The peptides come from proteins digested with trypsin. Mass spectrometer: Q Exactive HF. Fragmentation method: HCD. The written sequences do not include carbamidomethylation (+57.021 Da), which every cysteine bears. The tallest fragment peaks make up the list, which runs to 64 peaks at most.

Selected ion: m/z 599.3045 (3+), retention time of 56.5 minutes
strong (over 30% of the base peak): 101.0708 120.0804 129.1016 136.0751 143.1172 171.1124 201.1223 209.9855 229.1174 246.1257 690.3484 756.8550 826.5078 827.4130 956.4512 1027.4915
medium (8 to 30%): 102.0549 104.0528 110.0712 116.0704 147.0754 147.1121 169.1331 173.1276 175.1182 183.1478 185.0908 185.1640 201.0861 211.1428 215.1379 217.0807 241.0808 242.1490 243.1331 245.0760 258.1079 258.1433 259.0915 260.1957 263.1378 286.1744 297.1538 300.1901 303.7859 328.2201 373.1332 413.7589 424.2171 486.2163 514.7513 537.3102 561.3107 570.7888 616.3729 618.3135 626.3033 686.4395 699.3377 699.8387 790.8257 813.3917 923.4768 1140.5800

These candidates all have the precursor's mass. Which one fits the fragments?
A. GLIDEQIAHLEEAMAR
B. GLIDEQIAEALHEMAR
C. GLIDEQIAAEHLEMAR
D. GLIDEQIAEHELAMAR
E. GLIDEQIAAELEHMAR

Choose D, GLIDEQIAEHELAMAR.

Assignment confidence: 0.99
Peak labels: {"y1 +R": 175.1182, "y5": 561.3107, "y6 +E": 690.3484, "y7 +H": 827.4130, "y8 +E": 956.4512, "y9 +A": 1027.4915, "y10 +I": 1140.5800, "y10(2+)": 570.7888, "y12(2+) +EQ": 699.3377, "y13(2+) +D": 756.8550, "y14(2+) +I": 813.3917, "b2 +GL": 171.1124, "y11-NH3(2+)": 626.3033, "a2": 143.1172, "int(DEQ)": 373.1332, "int(IDEQ)": 486.2163, "imm(Q)": 101.0708, "imm(E)": 102.0549, "imm(M)": 104.0528, "imm(H)": 110.0712, "y12(2+) 13C": 699.8387}